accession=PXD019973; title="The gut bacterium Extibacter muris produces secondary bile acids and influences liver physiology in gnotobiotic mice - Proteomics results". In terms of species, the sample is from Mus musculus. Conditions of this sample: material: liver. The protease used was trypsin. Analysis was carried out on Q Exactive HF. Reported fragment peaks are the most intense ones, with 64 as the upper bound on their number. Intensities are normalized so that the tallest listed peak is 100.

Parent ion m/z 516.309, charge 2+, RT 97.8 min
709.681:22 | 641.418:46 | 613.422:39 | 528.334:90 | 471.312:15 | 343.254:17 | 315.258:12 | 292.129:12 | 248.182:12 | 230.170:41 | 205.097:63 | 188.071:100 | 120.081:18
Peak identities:
m/z 205.097: y1 +W
m/z 292.129: y2 +S
m/z 343.254: b1 +(tmt)-L
m/z 471.312: b2 +Q
m/z 528.334: b3 +G
m/z 641.418: b4 +I
m/z 315.258: a1
m/z 613.422: a4
m/z 230.170: tag ion
Likeliest peptide: (tmt)-LQGIVSW
Chance of being right: 0.80
Could also be: (tmt)-IQGIVSW, probability 0.10
These differ only by I and L, which have the same mass.
Neutral mass: 1030.603 Da